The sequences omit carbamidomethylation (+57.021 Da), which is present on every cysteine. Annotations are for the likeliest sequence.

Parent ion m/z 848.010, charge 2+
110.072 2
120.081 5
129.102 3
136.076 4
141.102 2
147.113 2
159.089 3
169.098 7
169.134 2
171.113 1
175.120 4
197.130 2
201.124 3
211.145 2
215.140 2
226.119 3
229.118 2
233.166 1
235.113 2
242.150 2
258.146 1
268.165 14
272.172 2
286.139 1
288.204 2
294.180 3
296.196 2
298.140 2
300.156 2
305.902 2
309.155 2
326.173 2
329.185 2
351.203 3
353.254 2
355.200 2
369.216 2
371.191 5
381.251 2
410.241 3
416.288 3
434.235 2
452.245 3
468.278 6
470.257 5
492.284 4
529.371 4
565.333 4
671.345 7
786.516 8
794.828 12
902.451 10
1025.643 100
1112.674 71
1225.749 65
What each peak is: y1-18 at 129.102, int(PA-28) at 141.102, y1 at 147.113, int(PA) at 169.098, int(AV) at 171.113, int(LS) at 201.124, int(AGL) at 242.150, int(GLS) at 258.146, int(PAV) at 268.165, b3 at 300.156, int(AGLS) at 329.185, int(TPAV) at 369.216, b4 at 371.191, int(PAVL) at 381.251, int(PAAGL) at 410.241, y4 at 416.288, b5-18 at 452.245, b5 at 470.257, y5 at 529.371, b6-18 at 565.333, y8 at 786.516, y11 at 1025.643, y12 at 1112.674, y13 at 1225.749
Putative peptide: TTPAVLSPAAGLSILGVK
Reliability: secure, 99%
Could also be: none
Mods: none
Calculated mass: 1693.9978 Da
From protein: tRNA pseudouridine synthase (BN1205_048920, B9QNS1)
Position in protein: 1574-1591
Residues the ladder does not order: T1-P3, P8-A10, G11-S13, L15-V17

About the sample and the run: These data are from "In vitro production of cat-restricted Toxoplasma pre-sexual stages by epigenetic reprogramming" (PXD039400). Organisms in this study: Homo sapiens and Toxoplasma gondii RH. Experimental condition: strain: RH AP2XII-1 mAID / AP2XI-2 mAID; material: infected human foreskin fibroblast cells; genotype: AP2XII-1 and AP2XI-2 conditional double knockdown (auxin-inducible degron); treatment: indole-3-acetic acid (AP2 depletion); time: 48 h; medium: DMEM with 10% fetal bovine serum. Peptides were generated by digestion with trypsin. Recorded on Q Exactive HF.